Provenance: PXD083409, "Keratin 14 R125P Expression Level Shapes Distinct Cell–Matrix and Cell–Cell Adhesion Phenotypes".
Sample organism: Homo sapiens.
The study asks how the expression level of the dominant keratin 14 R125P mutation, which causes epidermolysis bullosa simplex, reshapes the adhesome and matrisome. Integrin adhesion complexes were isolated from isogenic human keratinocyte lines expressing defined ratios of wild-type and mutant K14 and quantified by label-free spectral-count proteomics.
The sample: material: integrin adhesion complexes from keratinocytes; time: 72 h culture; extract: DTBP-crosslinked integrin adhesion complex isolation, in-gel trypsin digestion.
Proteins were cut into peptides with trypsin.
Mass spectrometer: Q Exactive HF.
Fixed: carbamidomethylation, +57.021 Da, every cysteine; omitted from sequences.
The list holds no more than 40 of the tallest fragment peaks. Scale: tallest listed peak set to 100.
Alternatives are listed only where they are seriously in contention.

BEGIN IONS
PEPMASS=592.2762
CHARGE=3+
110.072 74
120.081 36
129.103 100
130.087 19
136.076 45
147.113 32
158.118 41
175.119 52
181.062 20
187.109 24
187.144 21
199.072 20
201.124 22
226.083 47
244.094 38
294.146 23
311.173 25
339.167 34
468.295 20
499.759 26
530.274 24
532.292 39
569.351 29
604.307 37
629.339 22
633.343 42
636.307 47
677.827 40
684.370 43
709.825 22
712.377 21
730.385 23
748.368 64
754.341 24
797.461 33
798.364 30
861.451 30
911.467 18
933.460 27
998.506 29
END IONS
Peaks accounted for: 175.119: y1, 532.292: y4, 633.343: y5, 748.368: y6, 861.451: y7, 998.506: y8, 499.759: y8(2+), 636.307: y11(2+), 709.825: y12(2+), 244.094: b2, 468.295: y4-CH4SO, 684.370: y6-CH4SO, 604.307: y11-CH4SO(2+), 677.827: y12-CH4SO(2+), 226.083: b2-H2O, 339.167: b3-H2O, 110.072: immonium H
Hits:
* ENLM(ox)ASDHLDTPM(ox)LR (secure)
PTMs: oxidation on M4 and oxidation on M13; Chemical formula: C72H119N21O27S2; Theoretical neutral mass: 1773.8026 Da; Matched intensity: 50%; Protein: Integrin beta-4 (ITGB4, P16144); Position in protein: 766-780